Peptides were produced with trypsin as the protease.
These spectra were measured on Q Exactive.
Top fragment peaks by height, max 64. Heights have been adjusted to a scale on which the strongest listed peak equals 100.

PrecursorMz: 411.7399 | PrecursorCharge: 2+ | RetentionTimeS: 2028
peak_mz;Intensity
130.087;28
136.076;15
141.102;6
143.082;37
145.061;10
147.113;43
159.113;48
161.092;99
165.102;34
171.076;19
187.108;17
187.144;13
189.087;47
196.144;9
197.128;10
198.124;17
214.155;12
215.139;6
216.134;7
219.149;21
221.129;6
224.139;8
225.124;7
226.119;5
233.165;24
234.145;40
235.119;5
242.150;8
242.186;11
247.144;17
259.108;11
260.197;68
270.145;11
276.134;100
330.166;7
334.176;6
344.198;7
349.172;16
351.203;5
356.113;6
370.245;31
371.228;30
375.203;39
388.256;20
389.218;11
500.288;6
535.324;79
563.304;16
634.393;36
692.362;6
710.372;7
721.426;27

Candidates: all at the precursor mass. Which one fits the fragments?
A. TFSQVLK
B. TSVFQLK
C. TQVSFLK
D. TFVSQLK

Option B. Ion types: b and y; matched: 3 for A, 7 for B, 3 for C and 4 for D.

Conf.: 99%
Assignments:
- 276.134: int. FQ
- 161.092: a2
- 535.324: y4
- 260.197: y2
- 159.113: int. SV-CO
- 189.087: b2
- 147.113: y1
- 375.203: int. VFQ
- 634.393: y5
- 370.245: y3-H2O
- 371.228: y3-NH3
- 130.087: y1-NH3
- 721.426: y6
- 219.149: int. VF-CO
- 388.256: y3
- 171.076: b2-H2O
- 247.144: int. VF
- 187.108: int. SV
- 214.155: int. QL-CO
- 242.186: y2-H2O
- 389.218: int. FQL
- 270.145: b3-H2O
- 242.150: int. QL
- 334.176: int. SVF